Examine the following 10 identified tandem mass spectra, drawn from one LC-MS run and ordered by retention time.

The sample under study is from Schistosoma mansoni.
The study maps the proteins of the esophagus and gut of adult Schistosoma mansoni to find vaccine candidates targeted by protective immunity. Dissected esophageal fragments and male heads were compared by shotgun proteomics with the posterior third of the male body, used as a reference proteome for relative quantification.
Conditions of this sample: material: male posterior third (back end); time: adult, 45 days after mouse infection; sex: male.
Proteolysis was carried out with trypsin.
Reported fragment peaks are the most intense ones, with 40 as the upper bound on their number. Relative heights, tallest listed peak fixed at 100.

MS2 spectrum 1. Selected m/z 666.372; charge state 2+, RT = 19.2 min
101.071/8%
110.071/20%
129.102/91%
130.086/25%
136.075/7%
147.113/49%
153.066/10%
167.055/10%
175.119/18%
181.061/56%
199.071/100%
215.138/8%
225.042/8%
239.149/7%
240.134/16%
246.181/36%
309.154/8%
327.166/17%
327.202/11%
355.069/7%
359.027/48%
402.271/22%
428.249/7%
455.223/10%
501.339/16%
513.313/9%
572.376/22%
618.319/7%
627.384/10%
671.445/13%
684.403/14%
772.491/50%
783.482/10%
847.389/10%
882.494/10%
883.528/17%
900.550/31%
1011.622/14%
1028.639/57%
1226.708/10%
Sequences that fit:
1. VQTALTMNQVVK | high, 90%
Mods: none
Formula: C57H102N16O18S
Bond coverage: 3 of 11
Peak annotations: 129.10 y1-H2O; 147.11 y1; 246.18 y2; 130.09 y1-NH3; 513.31 b5; 101.07 imm. Q

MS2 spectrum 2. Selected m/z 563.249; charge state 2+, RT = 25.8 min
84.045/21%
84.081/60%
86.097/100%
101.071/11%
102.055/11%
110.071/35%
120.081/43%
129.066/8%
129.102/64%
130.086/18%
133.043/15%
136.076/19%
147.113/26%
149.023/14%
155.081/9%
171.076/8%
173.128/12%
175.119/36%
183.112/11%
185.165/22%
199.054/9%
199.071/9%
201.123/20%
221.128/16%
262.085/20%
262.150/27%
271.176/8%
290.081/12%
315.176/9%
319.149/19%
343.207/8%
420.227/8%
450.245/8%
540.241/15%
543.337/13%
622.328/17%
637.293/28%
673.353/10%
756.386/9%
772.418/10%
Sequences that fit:
1. C(cam)EVDM(ox)NTLK | high, 90%
Mods: carbamidomethylation on C1 and oxidation on M5
Formula: C44H76N12O18S2
Bond coverage: 3 of 8
Peak annotations: 86.10 imm. L/I; 129.10 y1-H2O; 84.08 imm. K-NH3; 147.11 y1; 84.05 imm. E-H2O; 262.09 a2; 130.09 y1-NH3; 622.33 y5; 133.04 a1; 290.08 b2; 102.06 imm. E; 673.35 y6-CH4SO; 772.42 y7-CH4SO

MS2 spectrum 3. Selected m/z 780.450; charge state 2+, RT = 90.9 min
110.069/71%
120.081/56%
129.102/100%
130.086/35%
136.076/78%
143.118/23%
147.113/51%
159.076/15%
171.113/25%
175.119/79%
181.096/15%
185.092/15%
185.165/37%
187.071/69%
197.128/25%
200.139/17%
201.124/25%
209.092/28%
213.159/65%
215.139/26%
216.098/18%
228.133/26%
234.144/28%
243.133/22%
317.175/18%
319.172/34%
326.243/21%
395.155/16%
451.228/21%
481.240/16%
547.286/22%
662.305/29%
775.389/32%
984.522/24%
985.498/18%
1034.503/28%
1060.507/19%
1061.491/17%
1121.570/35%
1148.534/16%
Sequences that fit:
1. VLILHGPDNLNNLK | high, 90%
Mods: none
Formula: C70H118N20O20
Bond coverage: 4 of 13
Protein: RRM domain-containing protein (A0A5K4EZF5)
Peak annotations: 129.10 y1-H2O; 110.07 imm. H; 213.16 b2; 147.11 y1; 185.17 a2; 130.09 y1-NH3; 1121.57 y10; 326.24 b3

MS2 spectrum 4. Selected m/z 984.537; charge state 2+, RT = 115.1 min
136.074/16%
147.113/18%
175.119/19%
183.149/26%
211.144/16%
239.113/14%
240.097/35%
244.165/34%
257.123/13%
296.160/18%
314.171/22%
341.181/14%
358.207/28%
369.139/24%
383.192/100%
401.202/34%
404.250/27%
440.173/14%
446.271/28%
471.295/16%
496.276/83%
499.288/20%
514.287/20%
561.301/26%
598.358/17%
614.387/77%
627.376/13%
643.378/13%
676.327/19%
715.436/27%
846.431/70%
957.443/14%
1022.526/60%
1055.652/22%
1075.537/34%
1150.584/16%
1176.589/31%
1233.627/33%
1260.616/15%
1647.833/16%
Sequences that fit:
1. QQEAQQTVVQLTPISGLK | high, 90%
Mods: none
Formula: C85H146N24O29
Bond coverage: 6 of 17
Peak annotations: 614.39 y6; 240.10 b2-NH3; 715.44 y7; 404.25 y4; 369.14 b3-NH3; 1055.65 y10; 147.11 y1; 239.11 b2-H2O; 440.17 b4-NH3; 257.12 b2

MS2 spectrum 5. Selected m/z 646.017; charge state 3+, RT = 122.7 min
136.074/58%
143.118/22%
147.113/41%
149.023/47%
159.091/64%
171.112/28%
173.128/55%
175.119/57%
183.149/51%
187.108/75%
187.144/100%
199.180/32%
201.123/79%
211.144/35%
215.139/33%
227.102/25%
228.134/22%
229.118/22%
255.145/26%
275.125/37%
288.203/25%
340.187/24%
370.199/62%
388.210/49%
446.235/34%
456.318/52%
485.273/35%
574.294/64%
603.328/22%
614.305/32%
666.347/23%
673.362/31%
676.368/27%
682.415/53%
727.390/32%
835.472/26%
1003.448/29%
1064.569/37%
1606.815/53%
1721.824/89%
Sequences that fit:
1. HHIPEILNNWPEPIVK | high, 90%
Mods: none
Formula: C91H138N24O23
Bond coverage: 7 of 15
Peak annotations: 159.09 imm. W; 370.20 b3-H2O; 682.42 y6; 456.32 y4; 388.21 b3; 147.11 y1; 275.13 b2; 614.31 b5; 727.39 b6; 340.19 internal IPE
Looks chimeric with: TLDSWRDEFLVQSSPR, 3+, precursor 645.99. Ions: 175.12 y1; 215.14 b2; 446.24 y4; 574.29 y5; 673.36 y6; 1003.45 b8; 1721.82 y14

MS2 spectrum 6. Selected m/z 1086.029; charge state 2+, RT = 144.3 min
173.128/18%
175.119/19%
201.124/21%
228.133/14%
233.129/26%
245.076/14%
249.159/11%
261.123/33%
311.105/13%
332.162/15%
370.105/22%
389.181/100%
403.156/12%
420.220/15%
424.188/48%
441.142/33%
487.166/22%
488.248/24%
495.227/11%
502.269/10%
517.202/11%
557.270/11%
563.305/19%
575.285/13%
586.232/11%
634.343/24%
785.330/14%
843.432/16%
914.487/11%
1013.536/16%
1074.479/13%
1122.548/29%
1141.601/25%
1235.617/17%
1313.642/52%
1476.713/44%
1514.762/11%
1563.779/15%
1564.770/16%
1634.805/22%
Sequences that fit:
1. IYM(ox)IAAEQIC(cam)QSIASESLK | high, 90%
Mods: oxidation on M3 and carbamidomethylation on C10
Formula: C93H155N23O32S2
Bond coverage: 7 of 18
Protein: Smp_014570.2 (G4VBU3)
Peak annotations: 424.19 b3; 1122.55 y10; 634.34 y6; 1634.81 y15; 563.31 y5; 1235.62 y11; 1564.77 y14 13C; 1563.78 y14; 332.16 internal M(ox)IA; 249.16 a2; 495.23 internal YM(ox)IA

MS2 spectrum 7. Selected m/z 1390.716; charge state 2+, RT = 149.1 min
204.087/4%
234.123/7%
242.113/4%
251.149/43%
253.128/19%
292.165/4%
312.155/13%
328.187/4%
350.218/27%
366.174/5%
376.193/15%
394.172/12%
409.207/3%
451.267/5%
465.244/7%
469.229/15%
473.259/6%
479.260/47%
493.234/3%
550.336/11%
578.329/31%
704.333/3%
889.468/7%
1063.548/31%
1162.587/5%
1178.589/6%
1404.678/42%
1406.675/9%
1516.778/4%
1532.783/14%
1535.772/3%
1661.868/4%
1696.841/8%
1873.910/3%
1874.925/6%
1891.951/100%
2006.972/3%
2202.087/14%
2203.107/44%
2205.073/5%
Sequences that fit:
1. LHVEVPVDPVYKPEDLFVNVDSNR | very high, 99%
Mods: none
Formula: C126H194N32O39
Bond coverage: 12 of 23
Protein: Major egg antigen (A0A5K4F387)
Peak annotations: 1891.95 y16; 479.26 b4; 2203.11 y19; 251.15 b2; 1404.68 y12; 1063.55 y9; 578.33 b5; 350.22 b3; 376.19 y3; 1532.78 y13; 312.16 internal PVD; 550.34 a5; 465.24 internal HVEV; 889.47 b8; 1874.93 y16-NH3; 1178.59 y10; 451.27 a4; 366.17 internal HVE; 328.19 internal VEV; 292.17 internal YK; 1873.91 y16-H2O; 704.33 y6; 2006.97 y17; 409.21 internal PVDP

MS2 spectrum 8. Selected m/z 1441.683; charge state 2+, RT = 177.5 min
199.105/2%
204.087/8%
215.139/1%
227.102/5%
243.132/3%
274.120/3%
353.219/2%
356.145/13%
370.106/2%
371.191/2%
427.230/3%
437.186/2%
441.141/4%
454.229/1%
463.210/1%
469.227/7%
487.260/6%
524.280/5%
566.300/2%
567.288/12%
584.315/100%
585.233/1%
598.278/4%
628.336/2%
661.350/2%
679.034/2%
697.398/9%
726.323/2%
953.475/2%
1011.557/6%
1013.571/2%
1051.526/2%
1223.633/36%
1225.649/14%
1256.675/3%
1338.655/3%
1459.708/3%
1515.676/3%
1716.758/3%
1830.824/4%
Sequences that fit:
1. LTPEELEQLNDDFDPDNSLLPPSQR | high, 90%
Mods: none
Formula: C124H192N32O47
Bond coverage: 7 of 24
Protein: Putative tropomodulin (G4VJX4)
Peak annotations: 584.32 y5; 1223.63 y11; 356.15 internal PEE; 567.29 y5-NH3; 697.40 y6; 469.23 internal PEEL; 487.26 y4; 1011.56 y9; 227.10 internal PE; 243.13 internal EL; 1338.66 y12; 566.30 y5-H2O; 371.19 internal LEQ; 199.11 internal TP; 215.14 b2

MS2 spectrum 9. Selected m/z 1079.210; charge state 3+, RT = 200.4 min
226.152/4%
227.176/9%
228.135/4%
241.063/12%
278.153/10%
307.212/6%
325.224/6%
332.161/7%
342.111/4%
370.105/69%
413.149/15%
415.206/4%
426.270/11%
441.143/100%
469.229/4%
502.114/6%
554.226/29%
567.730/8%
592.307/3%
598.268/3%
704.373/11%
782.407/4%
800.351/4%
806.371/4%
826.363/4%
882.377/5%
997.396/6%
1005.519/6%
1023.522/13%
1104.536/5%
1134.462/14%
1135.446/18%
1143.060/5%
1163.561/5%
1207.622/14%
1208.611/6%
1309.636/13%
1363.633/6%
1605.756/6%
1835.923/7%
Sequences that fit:
1. KPVTPLEEEIAQAIIDLQIHDDWSDTMK | high, 90%
Mods: none
Formula: C143H227N35O48S
Bond coverage: 8 of 27
Protein: 40S ribosomal protein S7 (G4VDK2)
Peak annotations: 1134.46 y9; 1023.52 b9; 426.27 b4; 278.15 y2; 567.73 y9++; 1005.52 b9-H2O; 997.40 y8; 325.22 b3; 307.21 b3-H2O; 882.38 y7; 226.15 b2

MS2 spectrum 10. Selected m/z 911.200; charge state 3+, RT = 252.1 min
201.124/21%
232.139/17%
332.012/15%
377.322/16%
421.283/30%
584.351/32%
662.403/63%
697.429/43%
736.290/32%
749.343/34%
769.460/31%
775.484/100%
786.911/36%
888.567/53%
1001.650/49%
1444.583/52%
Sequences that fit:
1. ADTFSNIPPILYLITALIIGLFLGR | high, 90%
Mods: none
Formula: C132H211N29O33
Bond coverage: 6 of 24
Protein: Putative vesicle-associated membrane protein (Vamp) (G4VKP4)
Peak annotations: 775.48 y7; 662.40 y6; 888.57 y8; 1001.65 y9; 697.43 internal PPILYL; 749.34 b7; 421.28 internal IPPI; 232.14 y2